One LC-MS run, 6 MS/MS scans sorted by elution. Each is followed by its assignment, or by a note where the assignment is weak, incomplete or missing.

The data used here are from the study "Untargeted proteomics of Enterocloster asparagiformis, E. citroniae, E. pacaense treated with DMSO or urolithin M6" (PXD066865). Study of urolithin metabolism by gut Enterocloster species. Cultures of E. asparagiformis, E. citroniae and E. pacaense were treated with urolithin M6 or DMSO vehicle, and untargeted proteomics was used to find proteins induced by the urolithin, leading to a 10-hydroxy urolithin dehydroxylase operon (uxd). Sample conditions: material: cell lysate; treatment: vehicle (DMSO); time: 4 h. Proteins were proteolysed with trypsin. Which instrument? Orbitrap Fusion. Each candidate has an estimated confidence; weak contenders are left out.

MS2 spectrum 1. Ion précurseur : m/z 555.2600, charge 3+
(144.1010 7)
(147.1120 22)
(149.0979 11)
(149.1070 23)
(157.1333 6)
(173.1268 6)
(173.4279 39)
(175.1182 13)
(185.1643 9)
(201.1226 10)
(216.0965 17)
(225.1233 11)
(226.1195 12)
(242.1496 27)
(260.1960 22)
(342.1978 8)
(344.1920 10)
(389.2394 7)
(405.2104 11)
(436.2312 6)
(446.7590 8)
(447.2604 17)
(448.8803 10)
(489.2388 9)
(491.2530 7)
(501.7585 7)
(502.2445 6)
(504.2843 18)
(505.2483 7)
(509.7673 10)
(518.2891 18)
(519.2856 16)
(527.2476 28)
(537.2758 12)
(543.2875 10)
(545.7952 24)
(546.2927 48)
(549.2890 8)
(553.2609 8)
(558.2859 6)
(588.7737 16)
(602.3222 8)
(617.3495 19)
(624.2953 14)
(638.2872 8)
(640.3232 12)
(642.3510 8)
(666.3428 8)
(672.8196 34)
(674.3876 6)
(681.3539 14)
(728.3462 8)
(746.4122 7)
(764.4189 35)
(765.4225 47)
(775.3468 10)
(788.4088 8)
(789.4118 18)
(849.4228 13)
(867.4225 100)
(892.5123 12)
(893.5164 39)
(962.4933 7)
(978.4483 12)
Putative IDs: no peptide assigned
Several fragments fit a peptide of similar m/z: TNKFVEELK [z=2] - y1 147.1120, b2 216.0965, y2 260.1960, b3 344.1920, y3 389.2394, y5 617.3495, y6 764.4189, y7 892.5123

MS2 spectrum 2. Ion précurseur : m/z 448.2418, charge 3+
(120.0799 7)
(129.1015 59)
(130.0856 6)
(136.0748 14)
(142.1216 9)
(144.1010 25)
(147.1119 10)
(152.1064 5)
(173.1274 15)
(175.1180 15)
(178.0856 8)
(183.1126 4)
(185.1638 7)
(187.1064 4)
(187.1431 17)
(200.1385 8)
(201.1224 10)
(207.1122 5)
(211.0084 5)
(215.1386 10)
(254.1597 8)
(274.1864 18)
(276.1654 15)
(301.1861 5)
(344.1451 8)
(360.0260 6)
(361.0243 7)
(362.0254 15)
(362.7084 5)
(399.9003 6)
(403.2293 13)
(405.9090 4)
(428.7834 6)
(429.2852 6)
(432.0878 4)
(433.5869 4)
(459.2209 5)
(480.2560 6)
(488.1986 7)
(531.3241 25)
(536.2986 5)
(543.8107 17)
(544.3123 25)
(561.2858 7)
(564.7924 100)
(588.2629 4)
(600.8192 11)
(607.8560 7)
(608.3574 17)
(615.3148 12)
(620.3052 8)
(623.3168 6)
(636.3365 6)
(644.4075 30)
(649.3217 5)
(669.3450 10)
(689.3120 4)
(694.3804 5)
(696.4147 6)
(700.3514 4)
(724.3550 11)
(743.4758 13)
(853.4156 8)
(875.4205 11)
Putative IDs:
1) LTPRPEPFETR, 85%
Fragment annotation:
564.7924	y9 2+
187.1431	a2
276.1654	y2
175.1180	y1
615.3148	y10 2+
875.4205	y7
215.1386	b2
120.0799	immonium F
480.2560	internal PRPE
694.3804	b6
649.3217	y5

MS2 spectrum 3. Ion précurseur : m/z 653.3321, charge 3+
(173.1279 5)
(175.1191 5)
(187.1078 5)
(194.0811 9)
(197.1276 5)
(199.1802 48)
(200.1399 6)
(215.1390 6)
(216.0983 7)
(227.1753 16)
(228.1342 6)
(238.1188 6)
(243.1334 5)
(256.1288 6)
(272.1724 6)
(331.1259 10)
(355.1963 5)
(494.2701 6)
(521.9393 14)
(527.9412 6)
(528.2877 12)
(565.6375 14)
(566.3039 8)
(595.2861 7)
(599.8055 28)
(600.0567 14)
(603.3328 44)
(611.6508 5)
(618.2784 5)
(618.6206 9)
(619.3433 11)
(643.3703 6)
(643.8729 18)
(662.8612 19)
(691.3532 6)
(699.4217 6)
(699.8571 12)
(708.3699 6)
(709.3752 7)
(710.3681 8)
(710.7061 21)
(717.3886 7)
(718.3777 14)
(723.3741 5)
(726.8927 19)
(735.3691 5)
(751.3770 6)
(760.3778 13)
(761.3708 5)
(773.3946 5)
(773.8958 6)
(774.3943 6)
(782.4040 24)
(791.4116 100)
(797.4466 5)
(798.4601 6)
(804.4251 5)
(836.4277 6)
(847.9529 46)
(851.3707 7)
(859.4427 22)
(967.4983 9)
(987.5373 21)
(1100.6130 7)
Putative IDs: no confident match

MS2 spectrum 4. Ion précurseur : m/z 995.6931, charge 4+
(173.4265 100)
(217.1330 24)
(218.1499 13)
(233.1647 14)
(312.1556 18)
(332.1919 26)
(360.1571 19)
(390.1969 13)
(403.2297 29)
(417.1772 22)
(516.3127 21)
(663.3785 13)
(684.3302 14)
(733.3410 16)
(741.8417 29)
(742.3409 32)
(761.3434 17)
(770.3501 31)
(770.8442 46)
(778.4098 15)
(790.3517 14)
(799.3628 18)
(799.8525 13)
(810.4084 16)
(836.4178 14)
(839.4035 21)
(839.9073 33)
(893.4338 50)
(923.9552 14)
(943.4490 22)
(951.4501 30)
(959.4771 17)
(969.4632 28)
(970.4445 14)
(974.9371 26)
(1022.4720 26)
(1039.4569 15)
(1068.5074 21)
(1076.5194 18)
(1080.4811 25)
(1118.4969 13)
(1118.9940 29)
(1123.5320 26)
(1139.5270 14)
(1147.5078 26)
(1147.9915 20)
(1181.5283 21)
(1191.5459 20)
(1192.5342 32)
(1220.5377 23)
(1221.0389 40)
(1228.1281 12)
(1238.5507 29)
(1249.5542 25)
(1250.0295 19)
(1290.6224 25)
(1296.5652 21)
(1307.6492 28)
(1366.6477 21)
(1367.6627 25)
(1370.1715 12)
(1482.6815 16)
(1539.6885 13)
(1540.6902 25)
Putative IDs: not identified

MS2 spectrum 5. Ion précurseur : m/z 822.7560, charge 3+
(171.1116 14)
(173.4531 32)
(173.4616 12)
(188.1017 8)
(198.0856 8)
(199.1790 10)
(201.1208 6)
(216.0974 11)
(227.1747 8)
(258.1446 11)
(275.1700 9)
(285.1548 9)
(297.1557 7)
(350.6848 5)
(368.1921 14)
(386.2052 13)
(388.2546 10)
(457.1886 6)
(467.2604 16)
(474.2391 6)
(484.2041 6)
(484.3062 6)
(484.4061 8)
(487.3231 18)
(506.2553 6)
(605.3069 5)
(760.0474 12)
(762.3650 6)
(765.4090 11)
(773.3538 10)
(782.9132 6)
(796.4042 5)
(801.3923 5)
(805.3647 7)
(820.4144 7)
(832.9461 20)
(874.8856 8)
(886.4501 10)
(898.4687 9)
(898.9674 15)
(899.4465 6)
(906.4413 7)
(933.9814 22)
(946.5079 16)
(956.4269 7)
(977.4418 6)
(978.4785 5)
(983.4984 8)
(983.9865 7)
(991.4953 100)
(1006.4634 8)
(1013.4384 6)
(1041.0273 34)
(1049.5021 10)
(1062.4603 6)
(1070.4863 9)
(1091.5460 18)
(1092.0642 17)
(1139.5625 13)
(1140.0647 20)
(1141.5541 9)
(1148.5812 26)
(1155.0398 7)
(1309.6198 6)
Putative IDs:
1) AVNTVDAMTATIERIDYDVLQK, 95%
Fragment annotation:
991.4953	y17 2+
1041.0273	y18 2+
1148.5812	y20 2+
933.9814	y16 2+
1140.0647	y20-NH3 2+
832.9461	y14 2+
487.3231	y4
1091.5460	y19 2+
467.2604	b5-H2O
898.9674	y15 2+ isotope
171.1116	b2
368.1921	b4-H2O
1139.5625	y20-H2O 2+
386.2052	b4
216.0974	internal NT
765.4090	y6
258.1446	y2-NH3
388.2546	y3
275.1700	y2
898.4687	y15 2+
285.1548	b3
188.1017	internal NT-CO
198.0856	internal NT-H2O
201.1208	internal TV

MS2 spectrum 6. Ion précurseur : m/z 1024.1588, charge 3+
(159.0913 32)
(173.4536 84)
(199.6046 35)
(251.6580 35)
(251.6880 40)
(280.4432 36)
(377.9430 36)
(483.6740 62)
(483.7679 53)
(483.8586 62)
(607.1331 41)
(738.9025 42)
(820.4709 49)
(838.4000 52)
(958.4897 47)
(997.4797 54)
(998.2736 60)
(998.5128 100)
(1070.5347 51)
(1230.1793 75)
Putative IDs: no confident match